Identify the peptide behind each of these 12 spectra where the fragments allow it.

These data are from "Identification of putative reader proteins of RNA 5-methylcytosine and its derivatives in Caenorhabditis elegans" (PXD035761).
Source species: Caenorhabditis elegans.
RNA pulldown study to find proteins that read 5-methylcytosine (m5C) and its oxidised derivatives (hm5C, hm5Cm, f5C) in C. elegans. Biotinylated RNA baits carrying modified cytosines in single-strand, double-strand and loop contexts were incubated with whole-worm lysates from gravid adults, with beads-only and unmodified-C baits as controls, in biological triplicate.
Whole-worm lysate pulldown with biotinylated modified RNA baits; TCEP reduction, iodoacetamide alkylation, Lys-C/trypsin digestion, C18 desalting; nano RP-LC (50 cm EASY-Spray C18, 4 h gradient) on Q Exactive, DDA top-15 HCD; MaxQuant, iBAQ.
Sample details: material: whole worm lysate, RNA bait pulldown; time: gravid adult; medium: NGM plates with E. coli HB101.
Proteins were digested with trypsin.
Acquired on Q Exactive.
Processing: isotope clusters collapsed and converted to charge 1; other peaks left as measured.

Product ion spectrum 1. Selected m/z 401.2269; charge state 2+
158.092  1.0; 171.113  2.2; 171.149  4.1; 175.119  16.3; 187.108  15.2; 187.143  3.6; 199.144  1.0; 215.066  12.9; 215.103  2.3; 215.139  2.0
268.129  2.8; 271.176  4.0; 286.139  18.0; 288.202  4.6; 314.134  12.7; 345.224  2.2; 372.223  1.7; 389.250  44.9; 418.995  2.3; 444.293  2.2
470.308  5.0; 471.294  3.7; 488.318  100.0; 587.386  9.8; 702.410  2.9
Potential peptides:
#1 [Acetyl]-GDVVTIR 98%
Matched peaks:
m/z 488.318: y4
m/z 389.250: y3
m/z 286.139: a3
m/z 175.119: y1
m/z 187.108: int(DV-CO)
m/z 215.066: b2
m/z 314.134: b3
m/z 587.386: y5
m/z 470.308: y4-H2O
m/z 288.202: y2
m/z 171.149: int(VV-CO)
m/z 271.176: y2-NH3
m/z 471.294: y4-NH3
m/z 187.143: int(TI-CO)
m/z 702.410: y6
m/z 215.103: int(DV)
m/z 215.139: int(TI)
m/z 372.223: y3-NH3
m/z 158.092: y1-NH3
m/z 199.144: int(VV)

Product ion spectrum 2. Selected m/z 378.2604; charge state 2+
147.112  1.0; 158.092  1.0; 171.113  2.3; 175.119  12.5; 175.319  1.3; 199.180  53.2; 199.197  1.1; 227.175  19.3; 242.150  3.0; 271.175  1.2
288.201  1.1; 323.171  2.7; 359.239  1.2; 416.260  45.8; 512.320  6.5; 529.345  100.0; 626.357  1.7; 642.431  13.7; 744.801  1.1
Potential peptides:
#1 LLIGALR 98%
Matched peaks:
m/z 529.345: y5
m/z 199.180: a2
m/z 416.260: y4
m/z 227.175: b2
m/z 642.431: y6
m/z 175.119: y1
m/z 512.320: y5-NH3
m/z 242.150: int(IGA)
m/z 171.113: int(IG)
m/z 359.239: y3
m/z 271.175: y2-NH3
m/z 288.201: y2
m/z 158.092: y1-NH3

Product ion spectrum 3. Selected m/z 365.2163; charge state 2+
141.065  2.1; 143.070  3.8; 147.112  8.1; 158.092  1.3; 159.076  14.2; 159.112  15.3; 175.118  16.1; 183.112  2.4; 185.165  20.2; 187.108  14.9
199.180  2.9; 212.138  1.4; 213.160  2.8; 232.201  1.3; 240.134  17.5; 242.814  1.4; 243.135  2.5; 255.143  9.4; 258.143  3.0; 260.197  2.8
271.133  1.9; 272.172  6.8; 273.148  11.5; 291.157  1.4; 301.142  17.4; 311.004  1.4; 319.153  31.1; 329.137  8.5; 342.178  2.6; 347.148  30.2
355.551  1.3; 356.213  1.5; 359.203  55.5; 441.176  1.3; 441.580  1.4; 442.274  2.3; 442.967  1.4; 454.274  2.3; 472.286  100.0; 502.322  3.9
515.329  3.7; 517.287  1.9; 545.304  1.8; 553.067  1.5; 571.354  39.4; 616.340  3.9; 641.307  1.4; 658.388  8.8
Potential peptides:
#1 ASVISPR 95%
Matched peaks:
m/z 472.286: y4
m/z 359.203: y3
m/z 571.354: y5
m/z 185.165: int(VI-CO)
m/z 240.134: b3-H2O
m/z 175.118: y1
m/z 159.112: int(SV-CO)
m/z 187.108: int(SV)
m/z 159.076: b2
m/z 255.143: y2-NH3
m/z 658.388: y6
m/z 272.172: y2
m/z 258.143: b3
m/z 213.160: int(VI)
m/z 342.178: y3-NH3
m/z 454.274: y4-H2O
m/z 141.065: b2-H2O
m/z 356.213: precursor-H2O 2+
m/z 158.092: y1-NH3

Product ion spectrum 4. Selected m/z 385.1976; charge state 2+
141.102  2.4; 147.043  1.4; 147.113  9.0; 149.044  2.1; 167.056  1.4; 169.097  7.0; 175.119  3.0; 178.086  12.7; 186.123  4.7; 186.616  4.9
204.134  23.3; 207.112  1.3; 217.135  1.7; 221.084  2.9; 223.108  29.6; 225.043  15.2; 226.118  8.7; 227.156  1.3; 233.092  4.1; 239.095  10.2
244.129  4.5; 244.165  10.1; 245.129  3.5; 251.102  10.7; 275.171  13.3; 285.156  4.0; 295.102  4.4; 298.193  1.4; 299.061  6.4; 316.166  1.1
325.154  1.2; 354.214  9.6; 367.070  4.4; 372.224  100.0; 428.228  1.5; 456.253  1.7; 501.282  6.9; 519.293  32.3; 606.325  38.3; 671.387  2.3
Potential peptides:
#1 YSFPAGK 95%
Matched peaks:
m/z 372.224: y4
m/z 606.325: y6
m/z 519.293: y5
m/z 223.108: a2
m/z 204.134: y2
m/z 275.171: y3
m/z 251.102: b2
m/z 354.214: y4-H2O
m/z 147.113: y1
m/z 226.118: int(PAG)
m/z 169.097: int(PA)
m/z 186.616: y4 2+
m/z 186.123: y2-H2O
m/z 233.092: b2-H2O
m/z 245.129: int(FP)
m/z 141.102: int(PA-CO)
m/z 217.135: int(FP-CO)
m/z 316.166: int(FPA)

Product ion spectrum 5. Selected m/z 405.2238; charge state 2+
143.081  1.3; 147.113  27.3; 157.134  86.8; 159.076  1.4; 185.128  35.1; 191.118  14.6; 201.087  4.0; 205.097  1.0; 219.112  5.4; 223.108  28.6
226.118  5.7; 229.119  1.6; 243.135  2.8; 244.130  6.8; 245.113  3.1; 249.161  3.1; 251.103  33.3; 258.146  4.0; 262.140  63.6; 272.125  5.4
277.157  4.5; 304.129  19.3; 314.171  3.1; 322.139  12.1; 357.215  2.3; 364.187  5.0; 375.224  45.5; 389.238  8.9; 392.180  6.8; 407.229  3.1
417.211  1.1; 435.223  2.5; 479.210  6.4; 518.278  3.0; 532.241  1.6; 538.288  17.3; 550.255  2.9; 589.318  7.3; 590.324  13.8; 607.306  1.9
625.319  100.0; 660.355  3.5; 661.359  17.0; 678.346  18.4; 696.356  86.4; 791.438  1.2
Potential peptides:
#1 LASYLDK 95%
Matched peaks:
m/z 625.319: y5
m/z 157.134: a2
m/z 696.356: y6
m/z 262.140: y2
m/z 375.224: y3
m/z 185.128: b2
m/z 251.103: int(SY)
m/z 223.108: int(SY-CO)
m/z 147.113: y1
m/z 304.129: int(ASY-H2O)
m/z 678.346: y6-H2O
m/z 538.288: y4
m/z 322.139: int(ASY)
m/z 244.130: y2-H2O
m/z 392.180: int(YLD)
m/z 479.210: int(SYLD)
m/z 364.187: int(SYL)
m/z 277.157: int(YL)
m/z 407.229: a4
m/z 249.161: int(YL-CO)
m/z 245.113: y2-NH3
m/z 435.223: b4
m/z 357.215: y3-H2O
m/z 607.306: y5-H2O
m/z 229.119: int(LD)
m/z 159.076: int(AS)
m/z 417.211: b4-H2O

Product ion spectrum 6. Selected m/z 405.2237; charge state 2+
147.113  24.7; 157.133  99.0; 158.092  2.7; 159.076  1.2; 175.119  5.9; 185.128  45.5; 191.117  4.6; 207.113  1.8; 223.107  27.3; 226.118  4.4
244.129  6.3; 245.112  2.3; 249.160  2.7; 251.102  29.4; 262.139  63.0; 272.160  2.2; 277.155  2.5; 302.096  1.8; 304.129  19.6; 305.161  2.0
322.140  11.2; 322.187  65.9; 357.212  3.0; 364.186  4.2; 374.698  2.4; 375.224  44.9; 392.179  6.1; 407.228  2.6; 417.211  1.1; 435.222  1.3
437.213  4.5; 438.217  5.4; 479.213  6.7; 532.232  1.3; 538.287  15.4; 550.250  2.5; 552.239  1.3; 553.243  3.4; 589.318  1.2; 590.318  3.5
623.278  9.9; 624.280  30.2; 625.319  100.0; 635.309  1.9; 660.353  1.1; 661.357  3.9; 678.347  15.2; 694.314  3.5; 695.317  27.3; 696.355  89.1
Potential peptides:
#1 LASYLDK 95%
Matched peaks:
m/z 625.319: y5
m/z 157.133: a2
m/z 696.355: y6
m/z 262.139: y2
m/z 185.128: b2
m/z 375.224: y3
m/z 251.102: int(SY)
m/z 223.107: int(SY-CO)
m/z 147.113: y1
m/z 304.129: int(ASY-H2O)
m/z 538.287: y4
m/z 678.347: y6-H2O
m/z 322.140: int(ASY)
m/z 479.213: int(SYLD)
m/z 244.129: y2-H2O
m/z 392.179: int(YLD)
m/z 364.186: int(SYL)
m/z 357.212: y3-H2O
m/z 249.160: int(YL-CO)
m/z 407.228: a4
m/z 277.155: int(YL)
m/z 245.112: y2-NH3
m/z 272.160: b3
m/z 435.222: b4
m/z 159.076: int(AS)
m/z 417.211: b4-H2O

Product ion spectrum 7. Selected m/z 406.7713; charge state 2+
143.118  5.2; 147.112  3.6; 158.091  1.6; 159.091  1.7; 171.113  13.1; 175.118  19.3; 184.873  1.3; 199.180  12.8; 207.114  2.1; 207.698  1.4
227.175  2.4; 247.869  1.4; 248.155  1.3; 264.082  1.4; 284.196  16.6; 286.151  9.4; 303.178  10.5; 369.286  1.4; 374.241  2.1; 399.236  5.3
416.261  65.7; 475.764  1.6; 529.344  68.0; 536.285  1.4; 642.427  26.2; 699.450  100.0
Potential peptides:
#1 LGLILQR 95%
Matched peaks:
m/z 699.450: y6
m/z 529.344: y4
m/z 416.261: y3
m/z 642.427: y5
m/z 175.118: y1
m/z 284.196: b3
m/z 171.113: b2
m/z 199.180: int(LI-CO)
m/z 303.178: y2
m/z 286.151: y2-NH3
m/z 399.236: y3-NH3
m/z 143.118: a2
m/z 227.175: int(LI)
m/z 158.091: y1-NH3

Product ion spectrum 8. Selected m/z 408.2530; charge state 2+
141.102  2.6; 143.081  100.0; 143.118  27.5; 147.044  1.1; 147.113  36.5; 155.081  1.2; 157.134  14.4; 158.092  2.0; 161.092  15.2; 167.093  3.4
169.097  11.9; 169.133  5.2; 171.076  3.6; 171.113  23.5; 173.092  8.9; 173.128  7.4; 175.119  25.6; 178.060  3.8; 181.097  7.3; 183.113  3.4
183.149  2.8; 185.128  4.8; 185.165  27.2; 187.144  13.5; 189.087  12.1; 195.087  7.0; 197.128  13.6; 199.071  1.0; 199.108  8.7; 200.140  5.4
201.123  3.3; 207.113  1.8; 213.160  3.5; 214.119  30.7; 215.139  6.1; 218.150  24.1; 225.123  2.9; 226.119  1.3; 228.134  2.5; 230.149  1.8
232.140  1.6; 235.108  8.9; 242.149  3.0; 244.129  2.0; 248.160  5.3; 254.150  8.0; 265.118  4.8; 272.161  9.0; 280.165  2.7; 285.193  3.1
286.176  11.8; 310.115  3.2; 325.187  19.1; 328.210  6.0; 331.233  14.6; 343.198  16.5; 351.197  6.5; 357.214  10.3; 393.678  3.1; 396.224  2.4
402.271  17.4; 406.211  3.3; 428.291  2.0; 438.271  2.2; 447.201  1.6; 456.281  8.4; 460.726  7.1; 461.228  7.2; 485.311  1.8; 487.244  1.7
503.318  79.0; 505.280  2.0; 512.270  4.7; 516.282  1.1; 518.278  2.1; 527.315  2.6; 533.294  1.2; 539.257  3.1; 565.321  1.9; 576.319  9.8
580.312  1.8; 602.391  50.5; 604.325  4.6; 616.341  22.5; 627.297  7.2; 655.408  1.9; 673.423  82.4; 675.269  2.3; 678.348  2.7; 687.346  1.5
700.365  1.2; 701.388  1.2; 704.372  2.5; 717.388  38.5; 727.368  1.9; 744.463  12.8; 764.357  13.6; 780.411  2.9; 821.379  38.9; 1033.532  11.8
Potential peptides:
#1 AAAVTALAK 99%
Matched peaks:
m/z 143.081: b2
m/z 673.423: y7
m/z 503.318: y5
m/z 602.391: y6
m/z 147.113: y1
m/z 214.119: b3
m/z 143.118: int(AV-CO)
m/z 218.150: y2
m/z 171.113: int(AV)
m/z 402.271: y4
m/z 343.198: int(AAVT)
m/z 331.233: y3
m/z 157.134: int(AL-CO)
m/z 744.463: y8
m/z 286.176: int(TAL)
m/z 357.214: int(TALA)
m/z 272.161: int(AVT)
m/z 173.092: int(TA)
m/z 254.150: int(AVT-H2O)
m/z 328.210: y7-H2O 2+
m/z 200.140: y2-H2O
m/z 185.128: int(AL)
m/z 201.123: y2-NH3
m/z 242.149: int(AAV)
m/z 396.224: b5-H2O
m/z 655.408: y7-H2O
m/z 485.311: y5-H2O
m/z 155.081: int(TA-H2O)

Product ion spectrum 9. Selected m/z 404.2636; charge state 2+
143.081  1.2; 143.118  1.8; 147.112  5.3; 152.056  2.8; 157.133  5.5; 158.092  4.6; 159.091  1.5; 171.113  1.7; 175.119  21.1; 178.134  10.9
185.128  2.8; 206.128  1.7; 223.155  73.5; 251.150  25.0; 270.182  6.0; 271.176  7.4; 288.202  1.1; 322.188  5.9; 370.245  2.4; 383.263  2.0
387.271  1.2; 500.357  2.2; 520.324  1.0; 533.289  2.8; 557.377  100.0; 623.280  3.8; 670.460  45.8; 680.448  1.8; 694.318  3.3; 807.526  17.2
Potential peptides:
#1 HIGLVLR 95%
Matched peaks:
m/z 557.377: y5
m/z 223.155: a2
m/z 670.460: y6
m/z 251.150: b2
m/z 175.119: y1
m/z 807.526: precursor
m/z 271.176: y2-NH3
m/z 270.182: int(GLV)
m/z 158.092: y1-NH3
m/z 370.245: y3-NH3
m/z 500.357: y4
m/z 383.263: int(IGLV)
m/z 143.118: int(IG-CO)
m/z 171.113: int(IG)
m/z 387.271: y3
m/z 288.202: y2
m/z 520.324: b5

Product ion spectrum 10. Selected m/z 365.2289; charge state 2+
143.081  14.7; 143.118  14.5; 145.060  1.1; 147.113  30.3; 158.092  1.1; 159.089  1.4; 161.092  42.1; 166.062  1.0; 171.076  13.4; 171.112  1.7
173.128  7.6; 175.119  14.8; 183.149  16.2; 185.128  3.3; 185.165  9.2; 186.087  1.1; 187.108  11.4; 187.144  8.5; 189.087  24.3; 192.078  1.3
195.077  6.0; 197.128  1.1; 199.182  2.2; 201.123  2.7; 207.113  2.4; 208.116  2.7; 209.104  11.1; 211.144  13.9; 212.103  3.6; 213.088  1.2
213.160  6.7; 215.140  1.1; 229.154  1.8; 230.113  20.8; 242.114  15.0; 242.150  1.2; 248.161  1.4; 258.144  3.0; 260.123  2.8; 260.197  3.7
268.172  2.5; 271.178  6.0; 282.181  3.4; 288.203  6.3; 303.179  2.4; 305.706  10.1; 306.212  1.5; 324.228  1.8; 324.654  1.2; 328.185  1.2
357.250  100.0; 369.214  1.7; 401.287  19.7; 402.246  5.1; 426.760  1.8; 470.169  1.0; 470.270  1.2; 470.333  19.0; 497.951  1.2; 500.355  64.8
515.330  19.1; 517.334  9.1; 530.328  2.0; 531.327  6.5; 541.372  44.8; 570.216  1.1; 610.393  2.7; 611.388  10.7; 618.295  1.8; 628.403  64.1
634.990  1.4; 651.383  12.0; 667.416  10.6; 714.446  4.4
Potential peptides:
#1 TSALPIK 90%
Matched peaks:
m/z 357.250: y3
m/z 628.403: y6
m/z 541.372: y5
m/z 161.092: a2
m/z 147.113: y1
m/z 189.087: b2
m/z 470.333: y4
m/z 183.149: int(LP-CO)
m/z 242.114: b3-H2O
m/z 211.144: int(LP)
m/z 171.076: b2-H2O
m/z 260.197: y2
m/z 282.181: int(ALP)
m/z 185.128: int(AL)
m/z 260.123: b3
m/z 610.393: y6-H2O
m/z 324.228: int(LPI)
m/z 369.214: int(SALP)

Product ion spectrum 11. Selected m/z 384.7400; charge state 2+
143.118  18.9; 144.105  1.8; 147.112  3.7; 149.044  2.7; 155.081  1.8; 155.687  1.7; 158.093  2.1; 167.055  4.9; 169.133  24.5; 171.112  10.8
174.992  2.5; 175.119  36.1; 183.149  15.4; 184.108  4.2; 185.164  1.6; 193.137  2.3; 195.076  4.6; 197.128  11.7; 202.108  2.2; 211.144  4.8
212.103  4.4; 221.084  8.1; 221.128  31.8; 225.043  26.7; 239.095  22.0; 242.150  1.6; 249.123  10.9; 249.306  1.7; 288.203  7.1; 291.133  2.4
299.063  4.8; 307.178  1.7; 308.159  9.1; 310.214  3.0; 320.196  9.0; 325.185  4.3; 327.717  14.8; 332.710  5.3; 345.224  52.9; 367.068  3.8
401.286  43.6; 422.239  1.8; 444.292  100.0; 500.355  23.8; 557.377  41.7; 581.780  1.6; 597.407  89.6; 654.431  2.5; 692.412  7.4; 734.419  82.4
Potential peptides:
#1 NPLVGLR 95%
Matched peaks:
m/z 444.292: y4
m/z 345.224: y3
m/z 557.377: y5
m/z 175.119: y1
m/z 327.717: y6 2+
m/z 308.159: b3-NH3
m/z 288.203: y2
m/z 195.076: b2-NH3
m/z 212.103: b2
m/z 325.185: b3
m/z 184.108: a2
m/z 310.214: int(PLV)
m/z 654.431: y6
m/z 158.093: y1-NH3
m/z 307.178: b3-H2O

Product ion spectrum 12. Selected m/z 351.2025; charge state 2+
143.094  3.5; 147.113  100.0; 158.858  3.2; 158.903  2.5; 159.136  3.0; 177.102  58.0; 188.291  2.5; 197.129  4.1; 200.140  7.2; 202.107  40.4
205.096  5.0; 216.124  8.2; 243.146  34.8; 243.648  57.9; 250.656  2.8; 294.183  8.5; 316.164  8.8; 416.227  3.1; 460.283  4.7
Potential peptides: no peptide assigned